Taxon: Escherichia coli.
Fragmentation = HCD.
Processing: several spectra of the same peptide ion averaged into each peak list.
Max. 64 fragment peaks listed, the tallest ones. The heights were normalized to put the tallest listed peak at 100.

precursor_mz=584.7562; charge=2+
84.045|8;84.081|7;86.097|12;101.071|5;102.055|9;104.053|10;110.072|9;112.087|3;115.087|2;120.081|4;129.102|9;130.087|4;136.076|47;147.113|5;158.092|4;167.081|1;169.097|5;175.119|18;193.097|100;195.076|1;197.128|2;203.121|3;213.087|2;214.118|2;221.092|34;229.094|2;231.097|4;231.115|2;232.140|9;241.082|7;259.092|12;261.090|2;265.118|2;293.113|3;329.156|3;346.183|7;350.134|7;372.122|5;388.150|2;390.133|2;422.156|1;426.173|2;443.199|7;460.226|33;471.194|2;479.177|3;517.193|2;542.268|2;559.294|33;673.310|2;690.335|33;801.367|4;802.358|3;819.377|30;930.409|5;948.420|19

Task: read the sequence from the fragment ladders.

Charge 2+ and m/z 584.7562 put the neutral mass of the precursor at 1167.498 Da.

Stepping through the y ions from the C-terminus, beginning from water plus a proton (19.018):
y1 175.119: +156.101 = R
y2 232.140: +57.021 = G
y3 346.183: +114.043 = N
y4 460.226: +114.043 = N
y5 559.294: +99.068 = V
y6 690.335: +131.041 = M
y7 819.377: +129.042 = E
y8 948.420: +129.043 = E
MH+ - last y ion: 220.09 = a mass that would fit G + Y

Beginning at a proton (1.007), read the b ions from the N-terminus:
b2 221.092: +220.085 = a mass that would fit G + Y
b3 350.134: +129.042 = E
b4 479.177: +129.043 = E

The steps fix {220.085}EEMVNNGR, where a mass stands for residues that they leave open.

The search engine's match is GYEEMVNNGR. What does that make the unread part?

220.085 = GY (calculated 220.085)
Total: 1167.498 Da calculated, 1167.498 Da from the precursor.

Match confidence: 99%
Interpreted peaks:
- 84.05: imm(E-18)
- 102.06: imm(E)
- 104.05: imm(M)
- 112.09: imm(R-17)
- 136.08: imm(Y)
- 158.09: y1-17
- 175.12: y1
- 193.10: a2
- 203.12: int(MV-28)
- 214.12: int(VN)
- 221.09: b2
- 229.09: int(NN)
- 231.10: int(EE-28)
- 231.12: int(MV)
- 232.14: y2
- 241.08: int(EE-18)
- 259.09: int(EE)
- 261.09: int(EM)
- 265.12: int(YE-28)
- 293.11: int(YE)
- 329.16: y3-17
- 346.18: y3
- 350.13: b3
- 372.12: int(EEM-18)
- 390.13: int(EEM)
- 422.16: int(YEE)
- 443.20: y4-17
- 460.23: y4
- 479.18: b4
- 542.27: y5-17
- 559.29: y5
- 673.31: y6-17
- 690.34: y6
- 801.37: y7-18
- 802.36: y7-17
- 819.38: y7
- 930.41: y8-18
- 948.42: y8